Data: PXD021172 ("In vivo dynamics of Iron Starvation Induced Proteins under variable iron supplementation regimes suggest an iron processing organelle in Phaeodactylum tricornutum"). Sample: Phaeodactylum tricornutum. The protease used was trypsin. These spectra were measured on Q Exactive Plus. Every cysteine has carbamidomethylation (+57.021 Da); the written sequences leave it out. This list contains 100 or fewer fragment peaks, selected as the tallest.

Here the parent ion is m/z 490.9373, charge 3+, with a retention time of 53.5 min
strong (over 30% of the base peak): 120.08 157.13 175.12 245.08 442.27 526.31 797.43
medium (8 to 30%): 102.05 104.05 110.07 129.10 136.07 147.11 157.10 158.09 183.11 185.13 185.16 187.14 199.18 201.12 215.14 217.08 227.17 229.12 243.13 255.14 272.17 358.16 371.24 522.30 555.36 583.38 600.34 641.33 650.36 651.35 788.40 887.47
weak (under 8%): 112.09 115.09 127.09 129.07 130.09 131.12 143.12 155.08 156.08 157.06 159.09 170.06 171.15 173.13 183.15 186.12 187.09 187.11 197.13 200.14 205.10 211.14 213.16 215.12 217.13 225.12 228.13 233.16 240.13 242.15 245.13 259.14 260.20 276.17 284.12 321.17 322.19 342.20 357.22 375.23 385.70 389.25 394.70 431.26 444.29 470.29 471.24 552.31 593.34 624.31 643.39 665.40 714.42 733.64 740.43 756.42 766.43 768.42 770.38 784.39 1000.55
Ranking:
- IDEIIVFN[+0.9840]HLTR (prob. 99%)
Chemical formula: C67H107N17O20; Error: +1.5 ppm; Bond coverage: 10 of 11; Protein match: ATP-dependent clp protease ATP-binding subunit (clpC, A0A6B9XNB8); Protein positions: 743-754; Order not fixed by the main ion series: I1-D2
Ions assigned: 120.08 Imm-F; 175.12 y1; 526.31 y4; 788.40 y6; 201.12 a2; 229.12 b2; 255.14 y4-NH3++; 358.16 b3; 641.33 y5; 887.47 y7; 110.07 Imm-H; 371.24 y3-H2O; 102.05 Imm-E; 158.09 y1-NH3; 394.70 y6++; 276.17 y2; 389.25 y3; 1000.55 y8; 624.31 y5-NH3; 186.12 y3-H2O++; 112.09 Imm-R-NH3; 321.17 y5++; 385.70 y6-H2O++; 259.14 y2-NH3; 471.24 b4